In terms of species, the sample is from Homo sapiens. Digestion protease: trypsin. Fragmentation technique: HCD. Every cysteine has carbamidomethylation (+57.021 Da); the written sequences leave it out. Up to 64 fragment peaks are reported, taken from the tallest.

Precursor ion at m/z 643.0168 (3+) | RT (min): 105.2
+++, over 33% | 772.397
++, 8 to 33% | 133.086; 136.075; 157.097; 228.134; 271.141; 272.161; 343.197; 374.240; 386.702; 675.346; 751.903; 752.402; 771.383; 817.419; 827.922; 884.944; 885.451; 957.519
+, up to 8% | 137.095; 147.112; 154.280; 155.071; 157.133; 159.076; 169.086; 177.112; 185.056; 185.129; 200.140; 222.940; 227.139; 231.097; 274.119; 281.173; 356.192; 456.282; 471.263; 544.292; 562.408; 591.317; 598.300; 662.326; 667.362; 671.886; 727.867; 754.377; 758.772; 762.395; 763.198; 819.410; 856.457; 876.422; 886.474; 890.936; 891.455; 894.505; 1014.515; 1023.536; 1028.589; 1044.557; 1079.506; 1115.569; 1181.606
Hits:
  SAIAIQGGLTELPWDGGLK with an M+1 precursor (strong)
PTMs: none; Residues the ladder does not order: S1-A2, Q6-L9, E11-L12, W14-D15, G16-L18
Fragment matches: 147.11 y1; 157.13 internal-AI-CO; 159.08 b2; 185.13 internal-AI; 228.13 internal-GGL; 231.10 internal-TE; 272.16 b3; 343.20 b4; 356.19 internal-IQGG; 374.24 y4; 386.70 y7(2+); 456.28 b5; 675.35 y6; 754.38 y7-H2O; 772.40 y7; 894.51 b10-H2O; 1014.52 y9; 1023.54 b11-H2O; 1115.57 y10